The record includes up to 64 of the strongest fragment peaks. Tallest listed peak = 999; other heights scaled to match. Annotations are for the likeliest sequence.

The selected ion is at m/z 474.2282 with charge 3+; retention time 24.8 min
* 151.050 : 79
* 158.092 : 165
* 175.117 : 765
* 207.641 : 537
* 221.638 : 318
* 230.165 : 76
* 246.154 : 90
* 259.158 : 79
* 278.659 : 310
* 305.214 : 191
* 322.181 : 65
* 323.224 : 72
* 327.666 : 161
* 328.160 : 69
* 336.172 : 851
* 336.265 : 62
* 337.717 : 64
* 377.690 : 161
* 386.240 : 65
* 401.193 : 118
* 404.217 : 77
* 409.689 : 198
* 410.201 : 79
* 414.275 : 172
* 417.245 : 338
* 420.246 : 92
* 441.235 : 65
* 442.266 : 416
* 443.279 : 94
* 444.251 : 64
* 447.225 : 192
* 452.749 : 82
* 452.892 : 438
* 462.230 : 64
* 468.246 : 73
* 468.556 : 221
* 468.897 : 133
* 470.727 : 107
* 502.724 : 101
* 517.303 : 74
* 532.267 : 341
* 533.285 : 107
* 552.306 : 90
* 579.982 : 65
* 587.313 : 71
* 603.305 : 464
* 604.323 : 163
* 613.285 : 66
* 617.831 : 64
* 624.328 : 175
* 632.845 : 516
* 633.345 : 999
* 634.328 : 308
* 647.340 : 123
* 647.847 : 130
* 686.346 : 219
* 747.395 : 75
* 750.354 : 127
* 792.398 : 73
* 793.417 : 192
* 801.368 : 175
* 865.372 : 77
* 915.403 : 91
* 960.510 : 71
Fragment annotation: 175.12 [y(1) +R]; 417.25 [y(3) +LE]; 532.27 [y(4) +D]; 603.31 [y(5) +A]; 865.37 [y(7) +DM[+15.9949]]; 442.27 [b(1) +[+304.2071]-H]; 221.64 [b(1)++]; 278.66 [b(2)++ +N]; 336.17 [b(3)++ +D]; 409.69 [b(4)++ +M[+15.9949]]; 502.72 [b(6)++ +AD]; 158.09 [y(1)-NH3]; 801.37 [y(7)-CH4SO]; 915.40 [y(8)-CH4SO]; 414.28 [a(1)]; 452.89 [precursor-CH4SO+++]; 468.56 [precursor-NH3+++]; 305.21 [cleaved tag]
Sequence: [+304.2071]-HNDM[+15.9949]ADLER
Est. probability: 99%
Mods: a TMTpro tag on the N-terminus and oxidation on M4
Calculated mass: 1419.6737 Da
Bonds covered: 7 of 8
Source protein: Serine palmitoyltransferase 1 (SPTLC1, O15269)
Residues: 211-219
Organism: Homo sapiens
Measured neutral mass: 1419.663 Da

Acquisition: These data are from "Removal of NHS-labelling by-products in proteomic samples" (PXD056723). Species in the dataset: Homo sapiens and Bos taurus. The sample: strain: Expi293; material: cell line tryptic peptides; treatment: Tris quench. The digesting enzyme was trypsin. Instrument: Orbitrap Ascend (fragmentation by HCD).